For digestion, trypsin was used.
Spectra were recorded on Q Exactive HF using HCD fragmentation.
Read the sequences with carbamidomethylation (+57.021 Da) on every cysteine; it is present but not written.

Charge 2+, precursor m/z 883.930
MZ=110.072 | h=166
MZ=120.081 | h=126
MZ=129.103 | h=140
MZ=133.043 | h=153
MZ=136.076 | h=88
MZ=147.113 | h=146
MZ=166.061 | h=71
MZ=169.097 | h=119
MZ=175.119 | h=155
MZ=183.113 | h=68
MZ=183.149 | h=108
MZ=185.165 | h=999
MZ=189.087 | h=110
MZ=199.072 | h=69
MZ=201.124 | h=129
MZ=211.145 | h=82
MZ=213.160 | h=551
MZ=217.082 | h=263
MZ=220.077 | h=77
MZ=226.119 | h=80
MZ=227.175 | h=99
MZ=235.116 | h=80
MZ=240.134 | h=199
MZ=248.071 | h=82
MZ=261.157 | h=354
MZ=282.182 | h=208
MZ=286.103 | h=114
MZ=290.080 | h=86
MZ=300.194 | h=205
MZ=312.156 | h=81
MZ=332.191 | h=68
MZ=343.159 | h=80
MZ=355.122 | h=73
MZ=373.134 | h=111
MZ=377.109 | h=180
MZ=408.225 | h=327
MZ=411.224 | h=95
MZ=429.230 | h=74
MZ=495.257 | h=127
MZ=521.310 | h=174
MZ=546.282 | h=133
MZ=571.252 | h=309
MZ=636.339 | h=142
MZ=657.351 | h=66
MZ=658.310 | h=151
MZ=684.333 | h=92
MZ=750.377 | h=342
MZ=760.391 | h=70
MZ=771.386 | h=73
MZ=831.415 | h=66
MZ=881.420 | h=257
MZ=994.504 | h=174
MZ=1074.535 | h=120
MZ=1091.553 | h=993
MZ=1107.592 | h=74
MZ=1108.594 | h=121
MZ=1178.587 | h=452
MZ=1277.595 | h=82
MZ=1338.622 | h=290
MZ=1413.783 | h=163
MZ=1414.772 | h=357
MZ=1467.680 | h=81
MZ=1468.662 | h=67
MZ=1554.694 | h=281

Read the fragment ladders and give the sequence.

Neutral precursor mass: 1765.845 Da, from m/z 883.930 at charge 2+.

y series, C-terminal residue first, counted from water plus a proton (19.018):
y1 147.113: +128.095 = K
y2 261.157: +114.044 = N
y3 408.225: +147.068 = F
y4 521.310: +113.085 = L/I
y5 636.339: +115.029 = D
y6 750.377: +114.038 = N
y7 881.420: +131.043 = M
y8 994.504: +113.084 = L/I
y9 1091.553: +97.049 = P
y10 1178.587: +87.034 = S
y11 1338.622: +160.035 = C(+57.02)
y13 1554.694: +216.072 = possibly D + T, or E + S
Interval from the last y ion to the full peptide (MH+): 212.16 = possibly L/I + V

b ions: N-terminus first, starting mass one proton (1.007):
b2 213.160: +212.153 = possibly L/I + V
b3 300.194: +87.034 = S

Between the cleavages of b 300.194 and y 1338.622, by the precursor mass: 129.04 = E

Putting the steps together: <gap 212.153>SECSPLMNDLFNK. This is not a full sequence. Read L as L or I.

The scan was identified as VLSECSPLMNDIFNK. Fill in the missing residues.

VL weighs 212.152, for the gap of 212.153.
The whole peptide comes to 1765.838 Da, against 1765.845 measured.

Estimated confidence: 99%
Annotation: imm F = 120.08, y(1)-H2O = 129.10, imm C(cam) = 133.04, y(1) = 147.11, LS-H2O internal = 183.11, PL-CO internal = 183.15, a(2) = 185.17, SE-CO internal = 189.09, SE-H2O internal = 199.07, LS internal = 201.12, PL internal = 211.15, b(2) = 213.16, SE internal = 217.08, CS-CO internal = 220.08, CS internal = 248.07, y(2) = 261.16, b(3)-H2O = 282.18, EC internal = 290.08, b(3) = 300.19, NDI internal = 343.16, y(3) = 408.23, b(4)-H2O = 411.22, y(4) = 521.31, y(9)²⁺ = 546.28, b(5)-H2O = 571.25, y(5) = 636.34, y(6) = 750.38, y(7) = 881.42, y(8) = 994.50, y(9)-NH3 = 1074.54, y(9) = 1091.55, y(10) = 1178.59, y(11) = 1338.62, y(13) = 1554.69